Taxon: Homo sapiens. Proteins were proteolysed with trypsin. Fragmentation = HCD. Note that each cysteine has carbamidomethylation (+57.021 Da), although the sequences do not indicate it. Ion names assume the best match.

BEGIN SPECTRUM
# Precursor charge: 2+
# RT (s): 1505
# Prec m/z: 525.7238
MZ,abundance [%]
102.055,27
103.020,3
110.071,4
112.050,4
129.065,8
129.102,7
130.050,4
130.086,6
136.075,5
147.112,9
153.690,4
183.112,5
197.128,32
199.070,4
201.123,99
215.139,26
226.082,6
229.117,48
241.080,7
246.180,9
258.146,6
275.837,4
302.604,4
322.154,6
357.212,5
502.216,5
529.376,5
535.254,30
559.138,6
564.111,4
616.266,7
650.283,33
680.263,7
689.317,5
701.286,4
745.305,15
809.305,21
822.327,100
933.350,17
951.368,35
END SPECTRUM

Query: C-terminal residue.
Residue: lysine (K).

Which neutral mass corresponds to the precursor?
By the relation M = (m/z − 1.00728) × 2, M is 1049.433 Da.

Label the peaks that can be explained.
* 147.112 = y1
* 246.180 = y2
* 535.254 = y4
* 650.283 = y5
* 822.327 = y7
* 951.368 = y8
* 229.117 = b2
* 129.102 = y1-H2O
* 130.086 = y1-NH3
* 357.212 = y3-H2O
* 933.350 = y8-H2O
* 201.123 = a2
* 258.146 = a3
* 102.055 = Imm-E

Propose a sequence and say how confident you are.
1. VEGDN(deam)CEVK, probability 99%

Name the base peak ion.
The peak at m/z 822.327 belongs to y7, i.e. the last 7 residues (GDNCEVK), charge 1+.

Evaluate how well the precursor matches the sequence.
m/z (calc) = 525.7240; error = -0.5 ppm.